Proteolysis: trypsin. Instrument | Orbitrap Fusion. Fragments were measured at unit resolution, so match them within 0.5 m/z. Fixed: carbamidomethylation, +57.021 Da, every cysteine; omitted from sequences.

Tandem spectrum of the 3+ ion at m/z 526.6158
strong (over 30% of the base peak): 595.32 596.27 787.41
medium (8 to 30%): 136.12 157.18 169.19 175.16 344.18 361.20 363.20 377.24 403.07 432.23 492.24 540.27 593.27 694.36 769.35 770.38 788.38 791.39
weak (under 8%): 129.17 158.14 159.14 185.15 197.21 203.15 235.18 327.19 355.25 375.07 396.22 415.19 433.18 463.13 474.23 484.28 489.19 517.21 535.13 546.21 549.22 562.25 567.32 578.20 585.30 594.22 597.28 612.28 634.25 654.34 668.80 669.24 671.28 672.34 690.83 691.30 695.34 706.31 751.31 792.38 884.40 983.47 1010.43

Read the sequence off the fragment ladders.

The neutral mass calculated from the precursor m/z 526.6158 and charge 3+ is 1576.826 Da.

y ladder as read from the C-terminus, with water plus a proton (19.018) as the base:
y1 175.16: +156.14 = R
y2 361.20: +186.04 = W
y3 432.23: +71.03 = A
y4 595.32: +163.09 = Y
y5 694.36: +99.04 = V
y6 791.39: +97.03 = P
From the last y ion up to MH+: 786.44 = residues left unassigned

b series, reading in from the N-terminus, initial value a proton (1.007):
b? 355.25: +354.24 = residues left unassigned
b? 484.28: +129.03 = E
b? 585.30: +101.02 = T
b? 672.34: +87.04 = S
b? 787.41: +115.07 = D
b? 884.40: +96.99 = P
b? 983.47: +99.07 = V

Together the steps give (354.24 Da)ETSDPVYAWR, with each open stretch written as its mass.

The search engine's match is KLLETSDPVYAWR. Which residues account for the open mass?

KLL weighs 354.263, for the gap of 354.24.
Peptide mass: 1576.825 Da (calculated).

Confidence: 99%
Peaks accounted for:
mz,ion
175.16,y(1)
361.20,y(2)
432.23,y(3)
595.32,y(4)
694.36,y(5)
791.39,y(6)
396.22,y(6)^2
612.28,y(10)^2
668.80,y(11)^2
355.25,b(3)
484.28,b(4)
585.30,b(5)
672.34,b(6)
787.41,b(7)
884.40,b(8)
983.47,b(9)
492.24,b(9)^2
157.18,y(1)-H2O
344.18,y(2)-NH3
415.19,y(3)-NH3
567.32,b(5)-H2O
654.34,b(6)-H2O
769.35,b(7)-H2O
136.12,Imm-Y
159.14,Imm-W
433.18,y(3)+i
596.27,y(4)+i
695.34,y(5)+i
788.38,b(7)+i
792.38,y(6)+i